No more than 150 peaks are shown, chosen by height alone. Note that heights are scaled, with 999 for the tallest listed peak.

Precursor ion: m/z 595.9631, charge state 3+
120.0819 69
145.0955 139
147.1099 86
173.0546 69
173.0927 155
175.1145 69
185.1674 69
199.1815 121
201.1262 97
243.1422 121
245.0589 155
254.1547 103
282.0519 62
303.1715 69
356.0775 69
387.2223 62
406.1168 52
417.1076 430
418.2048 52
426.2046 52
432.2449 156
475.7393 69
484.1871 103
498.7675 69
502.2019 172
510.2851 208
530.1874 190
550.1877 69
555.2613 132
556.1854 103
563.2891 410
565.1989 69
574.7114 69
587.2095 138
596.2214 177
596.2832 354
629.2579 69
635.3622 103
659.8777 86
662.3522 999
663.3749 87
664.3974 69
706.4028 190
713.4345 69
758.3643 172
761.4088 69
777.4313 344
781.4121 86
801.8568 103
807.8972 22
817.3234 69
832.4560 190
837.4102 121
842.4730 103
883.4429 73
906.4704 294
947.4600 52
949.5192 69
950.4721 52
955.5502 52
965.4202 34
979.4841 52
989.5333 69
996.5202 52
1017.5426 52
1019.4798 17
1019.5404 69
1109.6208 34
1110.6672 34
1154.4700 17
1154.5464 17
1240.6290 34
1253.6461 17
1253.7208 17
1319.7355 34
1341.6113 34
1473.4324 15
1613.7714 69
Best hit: ATVC(cam)NMIISQLHDQR (good)
Calculated mass: 1784.8662 Da
Explained intensity: 12%
Protein: Uridine kinase (CEY00_Acc05631, A0A2R6RK61)
Order taken from the database: A1-T2, V3-N5, S9-L11, Q14-R15
Matched peaks:
m/z 145.0955: a2
m/z 173.0927: b2
m/z 254.1547: b3-H2O
m/z 303.1715: y2
m/z 418.2048: y3
m/z 498.7675: y8++
m/z 555.2613: y4
m/z 883.4429: y7
m/z 979.4841: y8-NH3
m/z 996.5202: y8
m/z 1109.6208: y9
m/z 1240.6290: y10
m/z 1613.7714: y13

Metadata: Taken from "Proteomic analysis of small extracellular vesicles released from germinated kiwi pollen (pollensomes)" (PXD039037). The sample comes from Actinidia chinensis. Conditions of this sample: material: extracellular vesicles from pollen; treatment: germinated pollen; medium: germination medium (10% sucrose, boric acid, calcium nitrate). For digestion, trypsin was used. Mass spectrometer: TripleTOF 6600.